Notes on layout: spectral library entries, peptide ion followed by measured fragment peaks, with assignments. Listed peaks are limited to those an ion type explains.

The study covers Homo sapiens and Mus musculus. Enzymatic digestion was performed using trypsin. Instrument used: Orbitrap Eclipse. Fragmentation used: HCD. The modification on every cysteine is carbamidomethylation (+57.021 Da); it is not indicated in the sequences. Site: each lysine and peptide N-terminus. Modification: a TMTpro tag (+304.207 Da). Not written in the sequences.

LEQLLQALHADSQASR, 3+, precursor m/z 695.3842
1. (158.092 0.04) [y1-NH3]
2. (175.119 0.14) [y1]
3. (181.108 0.04) [int(HA-CO)]
4. (209.103 0.11) [int(HA)]
5. (242.150 0.07) [int(QL)]
6. (251.150 0.08) [int(LH)]
7. (258.108 0.05) [int(EQ)]
8. (305.214 0.12) [whole tag]
9. (322.187 0.06) [int(ALH)]
10. (324.130 0.05) [int(HAD)]
11. (333.188 0.04) [y3]
12. (390.303 0.07) [a1]
13. (418.298 0.24) [b1]
14. (436.204 0.20) [y8++]
15. (547.341 0.39) [b2]
16. (548.279 0.56) [y5]
17. (647.405 0.09) [a3]
18. (663.306 0.26) [y6]
19. (675.399 1.00) [b3]
20. (734.343 0.56) [y7]
21. (760.488 0.11) [a4]
22. (788.483 0.81) [b4]
23. (854.374 0.06) [y8-NH3]
24. (871.401 0.58) [y8]
25. (901.567 0.32) [b5]
26. (984.485 0.26) [y9]
27. (1029.626 0.12) [b6]
28. (1055.522 0.31) [y10]
29. (1100.662 0.13) [b7]
30. (1165.570 0.06) [y11-H2O]
31. (1166.555 0.11) [y11-NH3]
32. (1183.580 0.22) [y11]
33. (1296.663 0.15) [y12]
34. (1409.747 0.05) [y13]
Assignment confidence: 99%

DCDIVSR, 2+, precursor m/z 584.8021
1. (158.092 0.14) [y1-NH3]
2. (175.119 0.51) [y1]
3. (245.124 0.17) [y2-NH3]
4. (262.151 0.12) [y2]
5. (276.065 0.16) [int(CD)]
6. (305.215 0.15) [whole tag]
7. (344.193 0.06) [y3-NH3]
8. (361.220 0.08) [y3]
9. (389.149 0.15) [int(CDI)]
10. (420.241 0.21) [b1]
11. (474.303 1.00) [y4]
12. (580.272 0.07) [b2]
13. (589.330 0.06) [y5]
14. (695.299 0.82) [b3]
15. (731.351 0.05) [y6-H2O]
16. (749.360 0.83) [y6]
17. (780.387 0.08) [a4]
18. (808.382 0.29) [b4]
19. (907.451 0.06) [b5]
Assignment confidence: 99%

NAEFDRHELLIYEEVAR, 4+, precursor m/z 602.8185
1. (120.081 0.06) [F immonium]
2. (136.076 0.44) [Y immonium]
3. (158.092 0.08) [y1-NH3]
4. (175.119 0.28) [y1]
5. (229.130 0.12) [y2-NH3]
6. (246.156 0.10) [y2]
7. (259.093 0.08) [int(EE)]
8. (265.118 0.12) [int(YE-CO)]
9. (293.113 0.15) [int(YE)]
10. (305.215 0.07) [whole tag]
11. (328.198 0.05) [y3-NH3]
12. (345.225 0.18) [y3]
13. (392.203 0.06) [b7+++]
14. (419.258 0.14) [b1]
15. (422.156 0.16) [int(YEE)]
16. (435.217 0.19) [b8+++]
17. (456.257 0.06) [y4-H2O]
18. (472.911 0.13) [b9+++]
19. (474.267 0.40) [y4]
20. (490.295 0.14) [b2]
21. (519.270 0.26) [b6++]
22. (579.288 0.06) [b7-NH3++]
23. (585.299 0.09) [y5-H2O]
24. (587.800 0.40) [b7++]
25. (619.337 0.12) [b3]
26. (643.809 0.09) [b8-NH3++]
27. (652.321 1.00) [b8++]
28. (700.352 0.05) [b9-NH3++]
29. (708.863 0.72) [b9++]
30. (765.404 0.37) [b10++]
31. (766.372 0.86) [y6]
32. (821.945 0.05) [b11++]
33. (879.456 0.29) [y7]
34. (881.431 0.11) [b5]
35. (992.539 0.07) [y8]
36. (1020.507 0.04) [b6-NH3]
Assignment confidence: 99%

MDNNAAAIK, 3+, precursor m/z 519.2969
1. (230.077 0.03) [int(DN)]
2. (305.215 0.20) [whole tag]
3. (408.260 0.06) [a1]
4. (436.255 0.63) [b1]
5. (451.320 0.94) [y1]
6. (551.282 0.46) [b2]
7. (564.404 0.42) [y2]
8. (635.441 0.29) [y3]
9. (637.330 0.06) [a3]
10. (665.325 1.00) [b3]
11. (706.478 0.14) [y4]
12. (751.372 0.10) [a4]
13. (762.341 0.11) [b4-NH3]
14. (779.367 0.58) [b4]
15. (822.409 0.03) [a5]
16. (850.404 0.11) [b5]
17. (904.414 0.04) [b6-NH3]
18. (921.441 0.06) [b6]
19. (992.477 0.04) [b7]
Assignment confidence: 99%

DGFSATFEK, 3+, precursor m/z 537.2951
1. (120.081 1.00) [F immonium]
2. (155.081 0.04) [int(AT-H2O)]
3. (173.092 0.03) [int(AT)]
4. (221.129 0.27) [int(TF-CO)]
5. (226.164 0.03) [y1++]
6. (231.113 0.05) [int(TF-H2O)]
7. (249.123 0.14) [int(TF)]
8. (277.118 0.04) [int(FE)]
9. (281.680 0.04) [y2-H2O++]
10. (305.215 0.17) [whole tag]
11. (420.242 0.24) [b1]
12. (451.320 0.94) [y1]
13. (477.263 0.54) [b2]
14. (562.352 0.17) [y2-H2O]
15. (580.363 0.72) [y2]
16. (596.337 0.31) [a3]
17. (624.332 0.67) [b3]
18. (683.369 0.11) [a4]
19. (693.353 0.52) [b4-H2O]
20. (711.363 0.63) [b4]
21. (727.431 0.24) [y3]
22. (754.405 0.12) [a5]
23. (764.390 0.10) [b5-H2O]
24. (782.400 0.32) [b5]
25. (828.479 0.06) [y4]
26. (855.453 0.04) [a6]
27. (865.437 0.34) [b6-H2O]
28. (883.448 0.12) [b6]
Assignment confidence: 99%